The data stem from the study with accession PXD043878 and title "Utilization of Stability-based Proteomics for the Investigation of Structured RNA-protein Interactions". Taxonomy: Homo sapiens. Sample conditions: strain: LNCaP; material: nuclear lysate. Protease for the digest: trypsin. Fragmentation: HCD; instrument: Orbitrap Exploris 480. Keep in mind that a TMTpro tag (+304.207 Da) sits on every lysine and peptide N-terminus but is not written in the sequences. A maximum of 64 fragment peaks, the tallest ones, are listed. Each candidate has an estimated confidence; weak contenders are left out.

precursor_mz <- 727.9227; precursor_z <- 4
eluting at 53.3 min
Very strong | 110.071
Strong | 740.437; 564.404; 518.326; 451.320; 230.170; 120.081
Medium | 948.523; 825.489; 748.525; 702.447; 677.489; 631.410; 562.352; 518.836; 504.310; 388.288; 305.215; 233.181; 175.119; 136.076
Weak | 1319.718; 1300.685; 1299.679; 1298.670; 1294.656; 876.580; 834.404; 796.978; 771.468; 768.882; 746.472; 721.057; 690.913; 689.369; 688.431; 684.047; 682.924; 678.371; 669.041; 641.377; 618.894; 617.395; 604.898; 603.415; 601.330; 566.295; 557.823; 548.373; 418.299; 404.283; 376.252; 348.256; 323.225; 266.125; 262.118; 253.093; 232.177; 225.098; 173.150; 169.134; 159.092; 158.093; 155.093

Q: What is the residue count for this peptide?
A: Length: 18 residues.

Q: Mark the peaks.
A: {"110.07": "imm. H", "225.10": "int DH-CO", "253.09": "int DH", "266.13": "int HQ", "305.22": "tag ion", "348.26": "a1", "376.25": "b1", "451.32": "y1", "518.84": "b4²⁺", "562.35": "b5²⁺", "564.40": "y2", "618.89": "b6²⁺", "677.49": "y3", "678.37": "b13³⁺", "682.92": "b7²⁺", "721.06": "b14³⁺", "740.44": "b8²⁺", "748.53": "y4", "796.98": "b9²⁺", "825.49": "b10²⁺", "876.58": "y5", "948.52": "b12²⁺"}

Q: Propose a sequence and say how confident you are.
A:
  AKLDSLQDIGMDHQALLK 99%

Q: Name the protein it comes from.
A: Nucleobindin-2 (NUCB2, P80303), residues 120 to 137.